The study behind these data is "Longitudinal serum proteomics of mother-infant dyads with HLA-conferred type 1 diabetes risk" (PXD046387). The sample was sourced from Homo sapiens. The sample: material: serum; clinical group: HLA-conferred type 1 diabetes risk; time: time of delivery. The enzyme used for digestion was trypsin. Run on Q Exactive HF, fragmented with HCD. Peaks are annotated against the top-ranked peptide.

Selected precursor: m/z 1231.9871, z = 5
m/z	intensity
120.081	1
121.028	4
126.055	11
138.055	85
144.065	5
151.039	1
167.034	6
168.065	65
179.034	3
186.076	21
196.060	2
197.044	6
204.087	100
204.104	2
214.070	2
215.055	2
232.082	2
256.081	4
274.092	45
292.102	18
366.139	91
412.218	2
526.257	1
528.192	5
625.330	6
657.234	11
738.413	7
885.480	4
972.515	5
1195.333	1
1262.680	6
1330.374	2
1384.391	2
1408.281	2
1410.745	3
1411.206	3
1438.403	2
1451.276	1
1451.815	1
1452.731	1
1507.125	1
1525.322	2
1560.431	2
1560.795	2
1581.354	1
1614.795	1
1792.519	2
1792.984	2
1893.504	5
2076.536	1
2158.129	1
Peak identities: none made
Plausible peptides: unknown
Measured neutral mass: 6154.899 Da